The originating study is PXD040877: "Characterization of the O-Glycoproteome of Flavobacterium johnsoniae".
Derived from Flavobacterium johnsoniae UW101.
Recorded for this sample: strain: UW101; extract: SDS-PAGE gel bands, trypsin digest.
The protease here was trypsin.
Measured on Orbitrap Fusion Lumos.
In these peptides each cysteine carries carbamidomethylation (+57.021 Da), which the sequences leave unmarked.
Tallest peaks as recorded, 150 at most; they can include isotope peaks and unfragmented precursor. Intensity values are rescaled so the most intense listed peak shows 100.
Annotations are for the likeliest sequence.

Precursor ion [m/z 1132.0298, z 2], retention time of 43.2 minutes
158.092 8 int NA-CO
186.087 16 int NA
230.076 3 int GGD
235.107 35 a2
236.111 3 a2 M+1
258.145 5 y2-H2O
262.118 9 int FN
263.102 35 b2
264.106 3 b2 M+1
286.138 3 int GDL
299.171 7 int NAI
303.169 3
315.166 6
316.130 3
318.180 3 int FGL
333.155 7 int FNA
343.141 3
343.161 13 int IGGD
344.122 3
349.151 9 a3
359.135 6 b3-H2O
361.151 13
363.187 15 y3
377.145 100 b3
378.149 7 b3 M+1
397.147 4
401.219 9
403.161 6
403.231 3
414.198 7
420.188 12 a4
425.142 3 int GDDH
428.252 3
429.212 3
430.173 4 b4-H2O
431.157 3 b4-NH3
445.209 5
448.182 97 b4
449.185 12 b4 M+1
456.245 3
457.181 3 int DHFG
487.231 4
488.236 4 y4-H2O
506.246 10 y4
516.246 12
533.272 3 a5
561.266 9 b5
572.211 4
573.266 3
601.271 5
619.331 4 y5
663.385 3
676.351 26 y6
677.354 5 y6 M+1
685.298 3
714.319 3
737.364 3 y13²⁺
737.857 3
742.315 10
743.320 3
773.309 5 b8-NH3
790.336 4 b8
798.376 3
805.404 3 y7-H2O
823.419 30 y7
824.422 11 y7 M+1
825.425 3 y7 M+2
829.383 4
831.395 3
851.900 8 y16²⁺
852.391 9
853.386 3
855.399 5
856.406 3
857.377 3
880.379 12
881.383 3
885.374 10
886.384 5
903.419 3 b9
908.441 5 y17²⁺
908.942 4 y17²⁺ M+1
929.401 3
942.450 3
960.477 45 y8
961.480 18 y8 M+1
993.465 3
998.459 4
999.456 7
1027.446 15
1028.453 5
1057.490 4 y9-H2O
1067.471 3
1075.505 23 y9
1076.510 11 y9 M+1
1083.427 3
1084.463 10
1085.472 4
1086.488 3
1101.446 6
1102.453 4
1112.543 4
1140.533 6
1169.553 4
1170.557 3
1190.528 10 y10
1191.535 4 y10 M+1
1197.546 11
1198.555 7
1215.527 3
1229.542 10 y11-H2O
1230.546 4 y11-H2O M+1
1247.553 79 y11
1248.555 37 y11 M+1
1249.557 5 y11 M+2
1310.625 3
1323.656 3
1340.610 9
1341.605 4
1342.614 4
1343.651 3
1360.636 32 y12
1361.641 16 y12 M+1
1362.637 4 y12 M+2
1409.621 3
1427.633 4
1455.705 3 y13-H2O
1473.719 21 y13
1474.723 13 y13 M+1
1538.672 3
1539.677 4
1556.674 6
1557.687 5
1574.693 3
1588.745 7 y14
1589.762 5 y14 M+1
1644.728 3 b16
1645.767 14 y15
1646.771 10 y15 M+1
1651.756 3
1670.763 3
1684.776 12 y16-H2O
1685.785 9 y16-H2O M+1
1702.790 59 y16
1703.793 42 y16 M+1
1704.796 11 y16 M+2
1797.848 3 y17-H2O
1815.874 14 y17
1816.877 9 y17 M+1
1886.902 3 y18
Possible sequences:
* DFNAIGGDLIGDDHFGLE[Methyl]SEK 90%
Modified residues: methylation on E18
Theoretical neutral mass: 2262.0441 Da
Mass error: +0.4 ppm
Bonds covered: 17 of 20
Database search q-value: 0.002
Species: Flavobacterium johnsoniae
Precursor neutral mass: 2262.045 Da
Stretches of unproven order: D1-F2, S19-K21